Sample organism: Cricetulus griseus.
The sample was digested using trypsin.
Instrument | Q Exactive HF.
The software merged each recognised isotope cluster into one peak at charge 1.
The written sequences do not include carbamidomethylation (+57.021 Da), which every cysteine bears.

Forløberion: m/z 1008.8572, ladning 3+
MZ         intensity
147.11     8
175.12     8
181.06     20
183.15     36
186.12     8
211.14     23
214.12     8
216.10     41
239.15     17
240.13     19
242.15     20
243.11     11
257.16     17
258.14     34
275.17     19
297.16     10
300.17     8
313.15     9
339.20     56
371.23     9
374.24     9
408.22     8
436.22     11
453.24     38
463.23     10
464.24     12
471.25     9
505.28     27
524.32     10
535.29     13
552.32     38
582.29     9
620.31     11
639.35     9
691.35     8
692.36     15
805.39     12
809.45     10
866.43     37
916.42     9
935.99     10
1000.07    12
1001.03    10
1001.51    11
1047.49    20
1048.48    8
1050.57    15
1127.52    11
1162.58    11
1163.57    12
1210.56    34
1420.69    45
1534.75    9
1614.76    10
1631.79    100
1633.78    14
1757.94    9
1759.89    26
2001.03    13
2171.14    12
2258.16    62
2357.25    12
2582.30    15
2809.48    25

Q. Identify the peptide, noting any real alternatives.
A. SQPLQNVSAVLQKPNPLYNQNADMVQK (high)

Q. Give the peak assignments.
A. 147.11 = y1, 183.15 = internal PL-CO, 186.12 = internal NV-CO, 211.14 = internal PL, 214.12 = internal NV, 216.10 = b2, 242.15 = internal LQ, 243.11 = internal QN, 257.16 = y2-H2O, 258.14 = y2-NH3, 275.17 = y2, 313.15 = b3, 339.20 = internal QPL, 371.23 = internal SAVL, 374.24 = y3, 408.22 = b4-H2O, 453.24 = internal PLQN, 505.28 = y4, 552.32 = internal PLQNV, 620.31 = y5, 639.35 = internal PLQNVS, 691.35 = y6, 805.39 = y7, 916.42 = y8-NH3, 1001.03 = y17++, 1047.49 = y9, 1050.57 = y18++, 1210.56 = y10, 1420.69 = y12, 1534.75 = y13, 1614.76 = y14-NH3, 1631.79 = y14, 1759.89 = y15, 2001.03 = y17, 2171.14 = y19, 2258.16 = y20, 2357.25 = y21, 2582.30 = y23-NH3, 2809.48 = y25

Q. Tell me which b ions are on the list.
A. b2 and b3.

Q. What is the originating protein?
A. Clathrin interactor 1 isoform X4 (Clint1, A0A9J7JW55), residues 459 to 485 (shared; other genes: 1).

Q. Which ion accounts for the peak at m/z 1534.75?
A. mz=1534.75; ion=y13; description=the last 13 residues (NPLYNQNADMVQK), charge 1+